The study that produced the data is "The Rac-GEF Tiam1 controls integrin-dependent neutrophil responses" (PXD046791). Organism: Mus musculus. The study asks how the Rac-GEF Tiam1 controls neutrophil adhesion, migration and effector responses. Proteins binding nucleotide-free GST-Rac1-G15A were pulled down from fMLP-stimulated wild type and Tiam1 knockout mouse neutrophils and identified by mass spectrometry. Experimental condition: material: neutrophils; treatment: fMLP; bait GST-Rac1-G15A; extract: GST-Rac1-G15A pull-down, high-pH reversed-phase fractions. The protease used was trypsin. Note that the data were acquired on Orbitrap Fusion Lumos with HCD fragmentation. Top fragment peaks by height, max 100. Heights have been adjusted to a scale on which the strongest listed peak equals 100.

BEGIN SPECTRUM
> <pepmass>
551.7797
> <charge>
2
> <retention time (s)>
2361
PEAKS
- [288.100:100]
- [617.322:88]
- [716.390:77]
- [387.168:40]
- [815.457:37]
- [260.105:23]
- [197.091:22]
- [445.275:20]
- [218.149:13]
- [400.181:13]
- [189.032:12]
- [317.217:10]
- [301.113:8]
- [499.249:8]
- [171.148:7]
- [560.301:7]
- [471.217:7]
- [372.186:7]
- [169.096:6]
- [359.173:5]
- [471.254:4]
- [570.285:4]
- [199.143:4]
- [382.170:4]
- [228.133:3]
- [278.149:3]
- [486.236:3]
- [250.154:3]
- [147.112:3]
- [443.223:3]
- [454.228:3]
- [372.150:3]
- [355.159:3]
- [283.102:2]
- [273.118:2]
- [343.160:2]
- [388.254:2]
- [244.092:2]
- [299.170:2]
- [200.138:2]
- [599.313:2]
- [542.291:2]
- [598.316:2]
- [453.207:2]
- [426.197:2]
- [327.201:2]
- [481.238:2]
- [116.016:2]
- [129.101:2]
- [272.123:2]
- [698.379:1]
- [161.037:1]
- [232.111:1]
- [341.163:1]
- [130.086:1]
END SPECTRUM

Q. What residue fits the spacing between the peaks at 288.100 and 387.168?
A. The spacing of 99.068 matches valine (V), whose residue mass is 99.068.

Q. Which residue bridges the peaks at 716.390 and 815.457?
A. A gap of 99.067 fits valine (V), residue mass 99.068.

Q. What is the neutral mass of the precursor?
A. The neutral mass is 1101.545 Da, from (m/z − 1.00728) × 2.

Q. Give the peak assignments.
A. 147.112 y(1) +K; 617.322 y(5); 716.390 y(6) +V; 815.457 y(7) +V; 288.100 b(2) +(+26.02)-NM(+15.99); 387.168 b(3) +V; 486.236 b(4) +V; 129.101 y(1)-H2O; 130.086 y(1)-NH3; 599.313 y(5)-H2O; 698.379 y(6)-H2O; 260.105 a(2); 359.173 a(3); 171.148 internal VV-CO; 199.143 internal VV; 200.138 internal VQ-CO; 228.133 internal VQ; 244.092 internal NE; 343.160 internal VNE; 471.217 internal NEVQ

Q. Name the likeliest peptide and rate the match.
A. (+26.02)-NM(+15.99)VVNEVQK
Probability correct: 90%

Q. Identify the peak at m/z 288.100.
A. Peak m/z 288.100 -> b(2): the first 2 residues (NM), charge 1+.

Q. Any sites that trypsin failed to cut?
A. Zero missed sites.